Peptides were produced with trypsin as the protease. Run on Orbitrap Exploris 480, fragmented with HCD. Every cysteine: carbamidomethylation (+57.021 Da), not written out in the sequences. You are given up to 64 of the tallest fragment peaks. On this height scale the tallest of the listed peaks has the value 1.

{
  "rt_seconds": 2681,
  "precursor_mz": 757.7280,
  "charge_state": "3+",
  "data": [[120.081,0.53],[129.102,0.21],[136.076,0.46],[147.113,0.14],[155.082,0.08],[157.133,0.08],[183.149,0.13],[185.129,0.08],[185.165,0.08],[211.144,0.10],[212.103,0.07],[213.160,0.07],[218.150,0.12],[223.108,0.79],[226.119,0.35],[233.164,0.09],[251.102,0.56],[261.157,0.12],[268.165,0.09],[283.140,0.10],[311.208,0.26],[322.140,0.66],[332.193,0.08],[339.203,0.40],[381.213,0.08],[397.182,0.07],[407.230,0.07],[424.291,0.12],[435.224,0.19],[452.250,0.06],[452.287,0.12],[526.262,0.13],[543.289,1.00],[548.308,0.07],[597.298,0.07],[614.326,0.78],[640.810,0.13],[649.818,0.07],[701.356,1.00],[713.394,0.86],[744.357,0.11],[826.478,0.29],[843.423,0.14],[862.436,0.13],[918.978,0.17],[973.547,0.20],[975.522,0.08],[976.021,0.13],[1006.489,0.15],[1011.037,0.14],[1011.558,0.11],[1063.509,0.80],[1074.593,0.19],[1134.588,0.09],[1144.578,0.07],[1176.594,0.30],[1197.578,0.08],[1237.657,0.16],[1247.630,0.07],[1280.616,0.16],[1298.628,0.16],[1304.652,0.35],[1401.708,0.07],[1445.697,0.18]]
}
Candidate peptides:
  SYALLDENKYTFIVAPNANK (0.99)
Intensity explained: 64%; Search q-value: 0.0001; Source protein: Large ribosomal subunit protein uL23 (rplW, A0A2A2UIP3); Position in protein: 59-78; Precursor neutral mass: 2270.162 Da; Order taken from the database: S1-Y2, D6-K9, P16-N17
Assignments:
120.081 → immonium F
129.102 → y1-H2O
136.076 → immonium Y
147.113 → y1
157.133 → internal-AL-CO
185.129 → internal-AL
185.165 → internal-IV-CO
212.103 → internal-PN
213.160 → internal-IV
223.108 → a2
251.102 → b2
261.157 → y2
283.140 → internal-APN
322.140 → b3
332.193 → y3
397.182 → internal-PNAN
407.230 → a4
435.224 → b4
526.262 → y5-NH3
543.289 → y5
548.308 → b5
597.298 → y6-NH3
614.326 → y6
640.810 → b11-H2O(2+)
649.818 → b11(2+)
713.394 → y7
826.478 → y8
862.436 → y15(2+)
918.978 → y16(2+)
973.547 → y9
975.522 → y17(2+)
976.021 → y17(2+) 13C
1011.037 → y18(2+)
1074.593 → y10
1197.578 → b10
1237.657 → y11
1280.616 → b11-H2O
1298.628 → b11
1445.697 → b12
Likely interfering peptide: LPGAIGYVEYAYAK (2+, m/z 757.90): b2 211.144, y2 218.150, b3 268.165, b4 339.203, y3 381.213, y4 452.250, b5 452.287, y6 744.357, y7 843.423, y8 1006.489, y9 1063.509, b11 1134.588, y10 1176.594, y11 1247.630, y12 1304.652, y13 1401.708